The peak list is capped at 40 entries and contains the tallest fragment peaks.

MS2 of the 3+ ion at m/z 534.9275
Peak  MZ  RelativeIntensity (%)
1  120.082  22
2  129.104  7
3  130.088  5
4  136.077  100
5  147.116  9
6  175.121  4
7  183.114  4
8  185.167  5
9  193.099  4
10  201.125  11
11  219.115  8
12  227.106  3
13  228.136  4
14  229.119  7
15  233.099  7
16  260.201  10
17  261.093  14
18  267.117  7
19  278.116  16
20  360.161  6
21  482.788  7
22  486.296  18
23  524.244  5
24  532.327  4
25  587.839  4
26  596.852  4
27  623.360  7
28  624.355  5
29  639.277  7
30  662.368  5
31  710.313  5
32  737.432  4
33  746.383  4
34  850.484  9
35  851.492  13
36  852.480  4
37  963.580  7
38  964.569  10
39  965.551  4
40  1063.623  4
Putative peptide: VPTGEVYFADSFDR (prob. 80%) / none of these (prob. 20%)
Measured neutral mass: 1601.761 Da
Matched peaks: 175.12 (y1), 219.12 (y3²⁺), 524.24 (y4), 639.28 (y5), 710.31 (y6), 746.38 (b7), 201.13 (internal-EV-CO), 229.12 (internal-EV), 120.08 (immonium F), 136.08 (immonium Y)

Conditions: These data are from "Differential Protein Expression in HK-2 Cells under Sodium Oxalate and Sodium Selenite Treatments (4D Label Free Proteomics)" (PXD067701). organism=Homo sapiens. Experimental condition: strain: HK-2; material: cells; treatment: sodium oxalate. The digest was prepared with trypsin. Instrument: Q Exactive; fragmentation: HCD.